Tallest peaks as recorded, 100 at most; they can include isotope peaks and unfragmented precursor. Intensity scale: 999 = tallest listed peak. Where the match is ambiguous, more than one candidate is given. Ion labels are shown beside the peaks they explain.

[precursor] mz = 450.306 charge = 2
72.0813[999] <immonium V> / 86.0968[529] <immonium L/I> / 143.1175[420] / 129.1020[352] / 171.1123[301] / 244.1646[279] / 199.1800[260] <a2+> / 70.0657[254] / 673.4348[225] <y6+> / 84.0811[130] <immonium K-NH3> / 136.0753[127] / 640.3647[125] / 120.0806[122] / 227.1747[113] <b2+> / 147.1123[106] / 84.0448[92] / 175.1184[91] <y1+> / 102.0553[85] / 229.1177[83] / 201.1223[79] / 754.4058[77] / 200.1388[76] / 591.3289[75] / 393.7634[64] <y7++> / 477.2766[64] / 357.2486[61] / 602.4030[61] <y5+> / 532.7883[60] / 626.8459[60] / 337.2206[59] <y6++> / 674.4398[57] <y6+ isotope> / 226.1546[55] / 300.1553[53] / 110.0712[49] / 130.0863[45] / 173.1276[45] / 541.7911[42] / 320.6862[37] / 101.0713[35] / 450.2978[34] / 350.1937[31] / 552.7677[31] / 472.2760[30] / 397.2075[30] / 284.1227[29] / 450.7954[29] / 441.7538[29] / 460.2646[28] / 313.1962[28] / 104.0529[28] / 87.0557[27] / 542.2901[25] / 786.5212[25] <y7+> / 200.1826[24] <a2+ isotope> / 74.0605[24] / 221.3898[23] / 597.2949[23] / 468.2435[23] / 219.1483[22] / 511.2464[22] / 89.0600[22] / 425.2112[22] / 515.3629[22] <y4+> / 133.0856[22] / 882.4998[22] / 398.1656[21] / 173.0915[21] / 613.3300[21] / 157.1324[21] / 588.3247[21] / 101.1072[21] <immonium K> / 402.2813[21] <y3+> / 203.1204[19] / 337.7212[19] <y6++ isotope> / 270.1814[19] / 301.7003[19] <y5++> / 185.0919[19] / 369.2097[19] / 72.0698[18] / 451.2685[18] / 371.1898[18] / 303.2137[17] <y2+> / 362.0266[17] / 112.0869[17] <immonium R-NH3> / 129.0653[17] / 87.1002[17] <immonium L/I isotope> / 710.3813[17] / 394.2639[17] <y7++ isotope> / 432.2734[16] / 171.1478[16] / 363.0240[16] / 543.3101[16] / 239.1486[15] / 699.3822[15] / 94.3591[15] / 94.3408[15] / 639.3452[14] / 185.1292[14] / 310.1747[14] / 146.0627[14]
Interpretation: LLASLVKR - fairly confident; alternatively IIELKRK - doubtful
PTMs: none
Molecular formula: C41H78N12O10
Calculated mass: 898.5964 Da
Explained intensity: 39%
Bonds covered: 7 of 7
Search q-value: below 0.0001
Observed mass: 898.597 Da
Stretches of unproven order: none
Looks chimeric with: VAVEAKNPADLPK [z=3] - 147.1123 (y1+); 171.1123 (b2+); 244.1646 (y2+); 270.1814 (b3+); 357.2486 (y3+); 472.2760 (y4+); 543.3101 (y5+); 640.3647 (y6+); 754.4058 (y7+); 882.4998 (y8+)

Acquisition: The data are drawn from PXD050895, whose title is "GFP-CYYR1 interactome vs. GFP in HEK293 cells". The sample originates from Homo sapiens. Sample details: strain: HEK293; material: cell lysate; extract: GFP-Trap affinity pull-down. The sample was digested using trypsin. Spectra were acquired by HCD fragmentation; the instrument was Q Exactive HF-X.